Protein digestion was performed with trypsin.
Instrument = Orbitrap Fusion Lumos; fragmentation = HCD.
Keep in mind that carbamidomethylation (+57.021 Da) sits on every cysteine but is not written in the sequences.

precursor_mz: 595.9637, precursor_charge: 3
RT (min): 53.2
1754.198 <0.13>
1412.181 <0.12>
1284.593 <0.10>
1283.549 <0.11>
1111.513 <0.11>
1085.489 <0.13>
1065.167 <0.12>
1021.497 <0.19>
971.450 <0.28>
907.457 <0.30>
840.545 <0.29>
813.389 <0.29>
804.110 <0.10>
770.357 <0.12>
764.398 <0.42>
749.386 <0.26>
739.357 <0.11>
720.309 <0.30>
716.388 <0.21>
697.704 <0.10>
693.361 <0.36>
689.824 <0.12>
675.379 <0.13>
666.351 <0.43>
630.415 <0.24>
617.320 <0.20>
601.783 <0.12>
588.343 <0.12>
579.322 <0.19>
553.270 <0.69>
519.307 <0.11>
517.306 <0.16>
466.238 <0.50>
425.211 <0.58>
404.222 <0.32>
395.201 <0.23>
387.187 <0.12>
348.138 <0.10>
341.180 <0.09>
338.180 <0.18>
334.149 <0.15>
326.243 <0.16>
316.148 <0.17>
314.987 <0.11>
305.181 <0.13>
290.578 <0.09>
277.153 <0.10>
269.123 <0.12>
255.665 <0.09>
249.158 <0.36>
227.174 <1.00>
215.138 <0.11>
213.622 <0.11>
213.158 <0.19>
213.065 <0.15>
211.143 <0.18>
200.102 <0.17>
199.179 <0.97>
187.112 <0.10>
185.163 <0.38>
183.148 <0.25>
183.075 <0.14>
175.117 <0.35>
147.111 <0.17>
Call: ILVLDGGM[Oxidation]GTM[Oxidation]IQSYR, 0.99
Mass error: -6.1 ppm
Bond coverage: 9 of 15
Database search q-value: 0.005
Stretches of unproven order: L4-M8, G9-T10
Ions assigned: 175.117 y1; 338.180 y2; 425.211 y3; 553.270 y4; 666.351 y5; 813.389 y6; 971.450 y8; 227.174 b2; 326.243 b3; 749.386 y6-64; 907.457 y8-64; 1111.513 y10-64; 199.179 a2